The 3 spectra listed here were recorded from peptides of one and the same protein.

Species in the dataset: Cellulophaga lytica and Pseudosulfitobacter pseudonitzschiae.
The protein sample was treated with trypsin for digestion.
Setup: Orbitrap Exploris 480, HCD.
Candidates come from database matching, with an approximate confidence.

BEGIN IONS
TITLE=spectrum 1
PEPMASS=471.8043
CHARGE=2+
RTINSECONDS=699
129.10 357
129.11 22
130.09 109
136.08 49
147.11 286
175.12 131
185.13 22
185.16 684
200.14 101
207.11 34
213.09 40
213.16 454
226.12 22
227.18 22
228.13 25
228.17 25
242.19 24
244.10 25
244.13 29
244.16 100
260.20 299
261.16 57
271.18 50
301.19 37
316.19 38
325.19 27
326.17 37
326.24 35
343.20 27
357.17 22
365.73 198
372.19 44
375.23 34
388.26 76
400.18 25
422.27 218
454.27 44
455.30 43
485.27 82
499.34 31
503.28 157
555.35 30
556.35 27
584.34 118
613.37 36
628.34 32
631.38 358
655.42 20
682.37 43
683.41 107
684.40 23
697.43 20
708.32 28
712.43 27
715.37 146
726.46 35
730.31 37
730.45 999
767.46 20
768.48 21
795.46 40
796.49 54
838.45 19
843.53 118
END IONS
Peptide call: VIVKDGAIK (prob. 99%)
Peak annotations: {"129.10": "y1-18", "130.09": "y1-17", "147.11": "y1", "185.16": "a2", "213.16": "b2", "228.17": "int. VK", "242.19": "y2-18", "244.10": "int. DGA", "260.20": "y2", "316.19": "y6^2+", "343.20": "int. VKD", "365.73": "y7^2+", "372.19": "int. KDGA", "388.26": "y4", "422.27": "y8^2+", "485.27": "y5-18", "503.28": "y5", "555.35": "b5", "613.37": "y6-18", "631.38": "y6", "655.42": "a7", "683.41": "b7", "712.43": "y7-18", "730.45": "y7", "796.49": "b8", "843.53": "y8"}

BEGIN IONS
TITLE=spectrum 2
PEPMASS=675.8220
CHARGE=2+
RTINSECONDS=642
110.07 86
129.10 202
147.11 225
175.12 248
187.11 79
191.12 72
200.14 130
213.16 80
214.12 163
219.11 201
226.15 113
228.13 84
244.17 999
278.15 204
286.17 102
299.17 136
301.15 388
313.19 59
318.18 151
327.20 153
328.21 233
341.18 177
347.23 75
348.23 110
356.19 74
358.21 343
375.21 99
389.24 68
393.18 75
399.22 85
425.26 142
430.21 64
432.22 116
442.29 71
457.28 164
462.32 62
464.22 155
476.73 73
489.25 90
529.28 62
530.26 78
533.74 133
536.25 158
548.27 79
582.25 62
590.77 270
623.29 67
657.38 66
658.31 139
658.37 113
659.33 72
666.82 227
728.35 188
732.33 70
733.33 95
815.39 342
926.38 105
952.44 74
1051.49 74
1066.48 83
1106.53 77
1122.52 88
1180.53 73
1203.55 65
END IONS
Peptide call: GLNGGHSGMDIHR (prob. 99%)
Peak annotations: {"110.07": "immonium H", "175.12": "y1", "425.26": "y3", "476.73": "y8^2+", "533.74": "y10^2+", "536.25": "b6", "582.25": "y11-17^2+", "590.77": "y11^2+", "623.29": "b7", "666.82": "precursor-18^2+", "728.35": "y6", "815.39": "y7", "926.38": "b10", "952.44": "y8", "1066.48": "y10", "1180.53": "y11"}

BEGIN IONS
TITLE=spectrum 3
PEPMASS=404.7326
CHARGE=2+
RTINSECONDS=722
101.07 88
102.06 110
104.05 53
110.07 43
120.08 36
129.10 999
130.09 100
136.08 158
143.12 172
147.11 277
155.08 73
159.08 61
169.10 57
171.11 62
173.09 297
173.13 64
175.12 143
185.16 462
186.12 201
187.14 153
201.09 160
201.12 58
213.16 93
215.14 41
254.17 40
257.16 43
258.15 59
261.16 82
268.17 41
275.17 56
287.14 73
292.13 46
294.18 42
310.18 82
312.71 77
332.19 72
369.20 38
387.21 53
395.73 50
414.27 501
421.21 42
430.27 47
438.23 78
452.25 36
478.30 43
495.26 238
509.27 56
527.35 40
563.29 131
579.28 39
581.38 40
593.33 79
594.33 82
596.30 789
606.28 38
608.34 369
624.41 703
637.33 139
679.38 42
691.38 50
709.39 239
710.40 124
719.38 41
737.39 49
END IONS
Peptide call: VLSAQYK (prob. 99%)
Peak annotations: {"101.07": "immonium Q", "129.10": "y1-18", "130.09": "y1-17", "136.08": "immonium Y", "147.11": "y1", "185.16": "a2", "213.16": "b2", "287.14": "int. SAQ", "310.18": "y2", "395.73": "precursor-18^2+", "421.21": "y3-17", "438.23": "y3", "509.27": "y4", "579.28": "y5-17", "596.30": "y5", "691.38": "y6-18", "709.39": "y6"}

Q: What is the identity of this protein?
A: Cytosol non-specific dipeptidase (Celly_0270, F0RH67, Cellulophaga lytica).

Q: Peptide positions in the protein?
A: GLNGGHSGMDIHR (211-223), VIVKDGAIK (350-358), VLSAQYK (409-415).

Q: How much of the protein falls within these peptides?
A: 29 of 483 residues (6%).